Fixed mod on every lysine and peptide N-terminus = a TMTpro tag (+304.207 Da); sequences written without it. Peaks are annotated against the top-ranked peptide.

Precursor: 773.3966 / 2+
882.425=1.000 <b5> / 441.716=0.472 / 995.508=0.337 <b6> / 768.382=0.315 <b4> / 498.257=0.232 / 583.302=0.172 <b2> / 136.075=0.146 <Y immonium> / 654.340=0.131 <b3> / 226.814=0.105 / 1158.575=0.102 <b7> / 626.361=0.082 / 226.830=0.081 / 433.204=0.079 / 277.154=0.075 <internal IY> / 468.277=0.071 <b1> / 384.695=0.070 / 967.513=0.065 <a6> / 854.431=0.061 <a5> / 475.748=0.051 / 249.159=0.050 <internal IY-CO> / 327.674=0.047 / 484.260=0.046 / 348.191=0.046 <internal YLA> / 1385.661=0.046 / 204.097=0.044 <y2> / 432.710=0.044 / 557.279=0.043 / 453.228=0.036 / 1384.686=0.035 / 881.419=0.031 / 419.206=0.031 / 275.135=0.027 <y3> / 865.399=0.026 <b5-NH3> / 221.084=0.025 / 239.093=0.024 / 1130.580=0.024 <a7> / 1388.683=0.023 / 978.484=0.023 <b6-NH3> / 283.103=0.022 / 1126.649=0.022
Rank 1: YDANNIYLAAN
Posterior probability: 99%
Calculated mass: 1544.7796 Da; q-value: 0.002; Measured neutral mass: 1544.779 Da; Cleavage: one end was not made by the enzyme; Order not shown by the fragments: A10-N11

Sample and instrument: Digestion enzyme: trypsin. Recorded on Orbitrap Fusion Lumos.